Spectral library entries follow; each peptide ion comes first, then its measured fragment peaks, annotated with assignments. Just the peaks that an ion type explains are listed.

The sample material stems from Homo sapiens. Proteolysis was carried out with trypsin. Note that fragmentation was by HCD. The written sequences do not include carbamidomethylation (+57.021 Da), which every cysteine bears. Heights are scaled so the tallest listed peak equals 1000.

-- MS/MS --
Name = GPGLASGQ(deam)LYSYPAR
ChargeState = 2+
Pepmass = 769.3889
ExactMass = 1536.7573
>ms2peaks
1383.700(180) (y13)
1213.589(1000) (y11)
1195.581(83) (b12)
1142.547(938) (y10)
1055.516(545) (y9)
998.495(162) (y8)
869.453(423) (y7)
760.384(61) (prec-H2O^2)
756.361(357) (y6)
593.304(298) (y5)
506.276(59) (y4)
396.227(163) (b5)
368.231(338) (a5)
343.208(381) (y3)
326.184(66) (y3-NH3)
325.189(97) (b4)
297.193(805) (a4)
268.165(57) (internal-PGL)
212.103(535) (b3)
175.119(90) (y1)
159.077(36) (internal-AS)
155.082(274) (b2)
127.087(198) (a2)
P(correct): 99%

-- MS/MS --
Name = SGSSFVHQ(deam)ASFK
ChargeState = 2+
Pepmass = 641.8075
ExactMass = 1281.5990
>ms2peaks
1138.554(91) (y10)
1118.494(99) (b11-H2O)
1051.520(235) (y9)
989.437(134) (b10)
971.426(105) (b10-H2O)
964.488(319) (y8)
902.400(141) (b9)
831.366(136) (b8)
817.419(567) (y7)
718.352(1000) (y6)
702.319(120) (b7)
700.336(75) (y6-H2O)
632.800(203) (prec-H2O^2)
598.291(131) (y11^2)
581.293(368) (y5)
569.780(279) (y10^2)
563.284(74) (y5-H2O)
560.776(99) (y10-H2O^2)
547.254(64) (b6-H2O)
526.265(228) (y9^2)
482.748(139) (y8^2)
466.193(102) (b5)
452.251(266) (y4)
448.182(179) (b5-H2O)
438.197(82) (a5)
425.178(52) (internal-HQ(deam)AS)
409.214(80) (y7^2)
381.214(176) (y3)
359.680(127) (y6^2)
338.147(47) (internal-HQ(deam)A)
319.124(61) (b4)
301.114(223) (b4-H2O)
294.181(171) (y2)
267.109(80) (internal-HQ(deam))
235.108(67) (internal-SF)
232.093(147) (b3)
214.082(147) (b3-H2O)
207.112(69) (internal-SF-CO)
204.098(52) (a3)
147.113(305) (y1)
145.061(217) (b2)
130.087(187) (y1-NH3)
129.102(219) (y1-H2O)
120.081(255) (immonium F)
117.066(55) (a2)
110.072(67) (immonium H)
P(correct): 99%

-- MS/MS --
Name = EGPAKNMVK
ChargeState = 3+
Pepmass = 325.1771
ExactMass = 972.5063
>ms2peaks
690.398(125) (y6)
641.346(34) (internal-PAKNMV)
619.366(80) (y5)
579.294(169) (b6-H2O)
491.267(313) (y4)
474.242(110) (y4-NH3)
465.249(113) (b5-H2O)
422.740(42) (y8^2)
414.228(137) (y8-NH3^2)
411.234(33) (internal-PAKN)
394.229(200) (y7^2)
385.717(140) (y7-NH3^2)
377.224(149) (y3)
345.703(335) (y6^2)
345.160(47) (internal-NMV)
337.191(160) (y6-NH3^2)
337.152(80) (b4-H2O)
310.186(210) (y5^2)
301.671(167) (y5-NH3^2)
297.196(44) (internal-PAK)
282.164(91) (y8^3)
266.115(520) (b3-H2O)
263.156(488) (y7^3)
246.182(295) (y2)
246.092(86) (internal-NM)
228.172(74) (y2-H2O)
226.120(41) (internal-GPA)
218.098(32) (internal-NM-CO)
200.140(36) (internal-AK)
169.098(41) (internal-PA)
169.062(291) (b2-H2O)
147.113(508) (y1)
141.103(48) (internal-PA-CO)
130.087(350) (y1-NH3)
129.103(1000) (y1-H2O)
P(correct): 99%